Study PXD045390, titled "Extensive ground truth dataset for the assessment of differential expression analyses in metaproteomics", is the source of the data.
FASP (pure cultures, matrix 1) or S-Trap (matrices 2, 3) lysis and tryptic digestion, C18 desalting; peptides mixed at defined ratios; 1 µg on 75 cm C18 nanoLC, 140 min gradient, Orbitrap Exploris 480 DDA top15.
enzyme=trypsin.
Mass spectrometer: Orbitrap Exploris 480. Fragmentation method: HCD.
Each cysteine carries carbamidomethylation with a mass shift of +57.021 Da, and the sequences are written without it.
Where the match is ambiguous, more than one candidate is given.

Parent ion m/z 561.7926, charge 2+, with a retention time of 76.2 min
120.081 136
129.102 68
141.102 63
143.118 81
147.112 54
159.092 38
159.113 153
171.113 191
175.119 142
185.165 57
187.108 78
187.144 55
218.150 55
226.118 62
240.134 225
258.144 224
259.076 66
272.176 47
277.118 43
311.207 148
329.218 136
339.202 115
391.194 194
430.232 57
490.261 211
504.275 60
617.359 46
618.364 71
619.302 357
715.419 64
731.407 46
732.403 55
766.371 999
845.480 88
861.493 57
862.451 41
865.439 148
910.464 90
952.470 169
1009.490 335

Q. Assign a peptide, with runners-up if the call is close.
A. LGSVFEVTDR (prob. 99%)

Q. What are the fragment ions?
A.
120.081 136 immonium F
129.102 68 ?
141.102 63 ?
143.118 81 a2
147.112 54 ?
159.092 38 ?
159.113 153 internal SV-28
171.113 191 b2
175.119 142 y1
185.165 57 ?
187.108 78 internal SV
187.144 55 ?
218.150 55 ?
226.118 62 ?
240.134 225 b3-18
258.144 224 b3
259.076 66 ?
272.176 47 ?
277.118 43 internal FE
311.207 148 ?
329.218 136 ?
339.202 115 b4-18
391.194 194 y3
430.232 57 ?
490.261 211 y4
504.275 60 ?
617.359 46 ?
618.364 71 ?
619.302 357 y5
715.419 64 ?
731.407 46 ?
732.403 55 ?
766.371 999 y6
845.480 88 ?
861.493 57 ?
862.451 41 ?
865.439 148 y7
910.464 90 ?
952.470 169 y8
1009.490 335 y9